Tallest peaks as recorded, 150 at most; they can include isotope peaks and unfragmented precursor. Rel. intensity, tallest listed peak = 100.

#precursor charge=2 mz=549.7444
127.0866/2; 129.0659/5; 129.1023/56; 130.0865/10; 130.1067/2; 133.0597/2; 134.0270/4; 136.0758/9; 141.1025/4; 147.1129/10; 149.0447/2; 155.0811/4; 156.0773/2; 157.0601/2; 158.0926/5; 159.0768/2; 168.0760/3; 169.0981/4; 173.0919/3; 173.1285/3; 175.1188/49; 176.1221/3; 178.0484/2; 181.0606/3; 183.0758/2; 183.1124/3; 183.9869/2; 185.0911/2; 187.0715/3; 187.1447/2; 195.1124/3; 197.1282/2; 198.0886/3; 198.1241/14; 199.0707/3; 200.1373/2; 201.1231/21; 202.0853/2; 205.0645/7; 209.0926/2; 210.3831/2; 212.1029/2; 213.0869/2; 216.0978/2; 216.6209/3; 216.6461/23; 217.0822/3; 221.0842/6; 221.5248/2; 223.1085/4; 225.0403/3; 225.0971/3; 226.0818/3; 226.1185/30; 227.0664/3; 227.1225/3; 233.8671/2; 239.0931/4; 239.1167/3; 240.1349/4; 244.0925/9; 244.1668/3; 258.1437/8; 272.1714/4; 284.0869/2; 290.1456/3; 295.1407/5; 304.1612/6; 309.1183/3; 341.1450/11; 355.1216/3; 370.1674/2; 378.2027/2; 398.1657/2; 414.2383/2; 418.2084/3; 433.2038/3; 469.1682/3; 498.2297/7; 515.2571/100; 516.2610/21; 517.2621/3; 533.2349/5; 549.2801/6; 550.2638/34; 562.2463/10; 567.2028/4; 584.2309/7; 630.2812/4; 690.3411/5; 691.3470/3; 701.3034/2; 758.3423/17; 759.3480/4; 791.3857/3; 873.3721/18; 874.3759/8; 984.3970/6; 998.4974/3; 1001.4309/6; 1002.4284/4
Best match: PQDGADPQDR
Estimated confidence: 99%
Mods: none
Chemical formula: C43H67N15O19
Calculated monoisotopic mass: 1097.4738 Da
Bonds covered: 9 of 9
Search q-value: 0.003
Protein: Germ cell nuclear acidic protein (Gcna, A0A1D9BZF0)
Position in protein: 425-434
Precursor neutral mass: 1097.474 Da
Assignments:
129.0659  internal-GA
158.0926  y1-NH3+
159.0768  internal-AD-CO
175.1188  y1+
176.1221  y1+ M+1
185.0911  internal-DP-CO
187.0715  internal-AD
198.1241  a2+
209.0926  b2-NH3+
213.0869  internal-DP
216.0978  internal-QD-CO
226.1185  b2+
227.1225  b2+ M+1
244.0925  internal-QD
290.1456  y2+
341.1450  b3+
398.1657  b4+
418.2084  y3+
498.2297  y4-NH3+
515.2571  y4+
516.2610  y4+ M+1
517.2621  y4+ M+2
567.2028  b6-NH3+
584.2309  b6+
630.2812  y5+
758.3423  y7+
759.3480  y7+ M+1
873.3721  y8+
874.3759  y8+ M+1
984.3970  y9-NH3+
1001.4309  y9+
1002.4284  y9+ M+1

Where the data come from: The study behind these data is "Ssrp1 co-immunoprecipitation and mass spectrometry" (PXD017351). Taxon: Mus musculus. Conditions of this sample: strain: E14 embryonic stem cells; material: cells; treatment: control: 3HA tag only (empty pCAG-3HA); extract: anti-HA immunoprecipitation. enzyme=trypsin. Note that the data were acquired on Q Exactive with HCD fragmentation.